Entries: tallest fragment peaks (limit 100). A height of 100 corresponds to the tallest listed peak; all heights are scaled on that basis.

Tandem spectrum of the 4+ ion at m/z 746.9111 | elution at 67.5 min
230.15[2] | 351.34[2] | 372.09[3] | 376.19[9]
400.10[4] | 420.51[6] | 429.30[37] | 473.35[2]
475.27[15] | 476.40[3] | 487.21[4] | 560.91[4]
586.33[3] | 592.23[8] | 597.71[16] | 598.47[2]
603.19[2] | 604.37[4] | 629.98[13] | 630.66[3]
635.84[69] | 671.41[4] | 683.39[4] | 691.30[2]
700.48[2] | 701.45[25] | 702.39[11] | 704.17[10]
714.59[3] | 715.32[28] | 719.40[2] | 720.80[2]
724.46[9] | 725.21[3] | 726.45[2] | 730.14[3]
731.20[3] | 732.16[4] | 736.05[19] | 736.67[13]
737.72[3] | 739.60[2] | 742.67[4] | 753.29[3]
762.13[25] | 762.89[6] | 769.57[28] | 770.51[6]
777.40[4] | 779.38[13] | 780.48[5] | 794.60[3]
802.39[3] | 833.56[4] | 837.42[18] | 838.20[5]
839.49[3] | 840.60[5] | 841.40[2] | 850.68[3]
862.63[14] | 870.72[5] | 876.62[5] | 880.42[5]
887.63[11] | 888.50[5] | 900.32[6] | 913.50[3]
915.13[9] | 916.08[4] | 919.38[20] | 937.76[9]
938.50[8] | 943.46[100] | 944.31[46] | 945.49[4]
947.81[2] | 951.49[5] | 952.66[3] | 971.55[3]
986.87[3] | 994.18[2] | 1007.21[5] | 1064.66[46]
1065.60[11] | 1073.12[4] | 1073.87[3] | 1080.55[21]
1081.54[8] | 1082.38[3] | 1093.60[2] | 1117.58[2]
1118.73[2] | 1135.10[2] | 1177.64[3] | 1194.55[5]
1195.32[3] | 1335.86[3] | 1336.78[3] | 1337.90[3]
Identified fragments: y15^3 at 635.84, b18^2 at 1064.66, y5^2 at 429.30, b11-18^2 at 715.32, y12^2 at 769.57, b19^3 at 762.13, y4 at 701.45, b8 at 1080.55, y18^3 at 736.05, b21^3 at 837.42, y14^3 or b9^2 at 597.71, y2 at 475.27, y21^3 or b6-18 at 862.63, b5 at 779.38, y4 13C at 702.39, b15^2 at 915.13, b11^2 at 724.46, y1 at 376.19, b8 13C at 1081.54, b9 at 1194.55, b5 13C at 780.48, b7 at 951.49, b6 at 880.42, y4-18 at 683.39, y3 at 604.37, b3 at 487.21, y2 13C at 476.40, b7 13C at 952.66, b16^2 at 971.55, y3-18 at 586.33
Proposed peptides:
1. [TMT6plex]-GLSYETAENPRPVGQLADRPEVK[TMT6plex] | 99%
Modifications: a TMT 6/10/11-plex tag on the N-terminus and a TMT 6/10/11-plex tag on K23
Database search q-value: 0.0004
Protein: Reticulon-1 (RTN1, Q16799)
Protein positions: 365-387
Precursor neutral mass: 2983.615 Da

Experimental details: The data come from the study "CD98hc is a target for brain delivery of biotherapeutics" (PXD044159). Source organism: Homo sapiens. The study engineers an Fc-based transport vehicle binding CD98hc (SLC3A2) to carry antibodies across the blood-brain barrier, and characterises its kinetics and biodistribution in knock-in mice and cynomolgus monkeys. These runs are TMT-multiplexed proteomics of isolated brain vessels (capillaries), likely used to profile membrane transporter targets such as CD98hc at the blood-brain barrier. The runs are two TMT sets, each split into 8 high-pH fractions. The proteins were cleaved with trypsin. Recorded with CID fragmentation (instrument: Orbitrap Fusion). Fragment masses are of low resolution, good to about 0.5 m/z.